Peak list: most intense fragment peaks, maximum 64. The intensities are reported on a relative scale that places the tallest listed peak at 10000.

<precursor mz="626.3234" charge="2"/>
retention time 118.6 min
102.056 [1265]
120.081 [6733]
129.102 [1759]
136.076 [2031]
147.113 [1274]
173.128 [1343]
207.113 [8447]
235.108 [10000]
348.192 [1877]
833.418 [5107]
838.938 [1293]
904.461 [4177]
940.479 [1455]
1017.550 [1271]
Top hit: SFLAGC[+57.0215]EIAGVK
Posterior probability: 0.90
PTMs: carbamidomethylation on C6
Calculated mass: 1250.6329 Da
Precursor mass error: -0.5 ppm
Matched intensity: 85%
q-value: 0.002
Stretches of unproven order: S1-F2, G5-V11
Marked peaks: 147.113 y1, 833.418 y8, 904.461 y9, 235.108 b2, 348.192 b3, 129.102 y1-H2O, 207.113 a2, 102.056 imm E, 120.081 imm F

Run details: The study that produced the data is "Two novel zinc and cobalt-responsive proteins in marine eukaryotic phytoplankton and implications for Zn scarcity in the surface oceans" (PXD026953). Log-phase biomass pooled from duplicate cultures; SDS/HEPES lysis, DTT/iodoacetamide, magnetic bead (SP3-like) cleanup, overnight trypsin digestion; reverse-phase LC-MS/MS on a Q Exactive, technical triplicate injections, spectral counting. Sample conditions: organism: Thalassiosira pseudonana; strain: CCMP1335; material: whole cells; treatment: zinc added (no cobalt); time: log phase; medium: EDTA-buffered trace metal seawater medium. Enzyme: trypsin. These spectra were measured on Q Exactive.